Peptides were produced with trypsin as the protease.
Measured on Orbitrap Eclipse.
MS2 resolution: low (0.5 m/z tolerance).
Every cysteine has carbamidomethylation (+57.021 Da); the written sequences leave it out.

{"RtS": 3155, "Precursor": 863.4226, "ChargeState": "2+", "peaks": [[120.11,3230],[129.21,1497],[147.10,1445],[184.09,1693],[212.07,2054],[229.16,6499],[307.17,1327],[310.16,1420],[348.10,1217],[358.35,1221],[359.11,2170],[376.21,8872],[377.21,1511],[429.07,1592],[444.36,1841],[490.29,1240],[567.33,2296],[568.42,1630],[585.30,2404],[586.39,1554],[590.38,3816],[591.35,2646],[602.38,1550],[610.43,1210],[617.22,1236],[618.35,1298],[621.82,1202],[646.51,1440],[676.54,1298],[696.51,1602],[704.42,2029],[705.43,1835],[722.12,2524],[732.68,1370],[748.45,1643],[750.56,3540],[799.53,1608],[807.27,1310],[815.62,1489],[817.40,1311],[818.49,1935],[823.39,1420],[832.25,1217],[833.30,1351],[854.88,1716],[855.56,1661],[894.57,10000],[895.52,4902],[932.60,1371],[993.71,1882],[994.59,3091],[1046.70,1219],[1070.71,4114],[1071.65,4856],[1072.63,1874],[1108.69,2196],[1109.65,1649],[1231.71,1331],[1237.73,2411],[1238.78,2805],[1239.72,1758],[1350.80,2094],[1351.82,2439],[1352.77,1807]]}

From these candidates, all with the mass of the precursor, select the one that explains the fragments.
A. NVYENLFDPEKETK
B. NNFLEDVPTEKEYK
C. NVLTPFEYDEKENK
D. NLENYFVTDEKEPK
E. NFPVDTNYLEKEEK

NNFLEDVPTEKEYK, listed as B. Totals of matched b and y ions: 4 for A, 13 for B, 1 for C, 1 for D and 3 for E.

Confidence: confident, 99%
Interpreted peaks: 120.11: imm(F) | 129.21: y1-H2O | 147.10: y1 | 229.16: b2 | 310.16: y2 | 358.35: b3-H2O | 376.21: b3 | 377.21: b3+i | 567.33: y4 | 590.38: a5 | 618.35: b5 | 696.51: y5 | 894.57: y7 | 895.52: y7+i | 993.71: y8 | 1108.69: y9 | 1109.65: y9+i | 1237.73: y10 | 1350.80: y11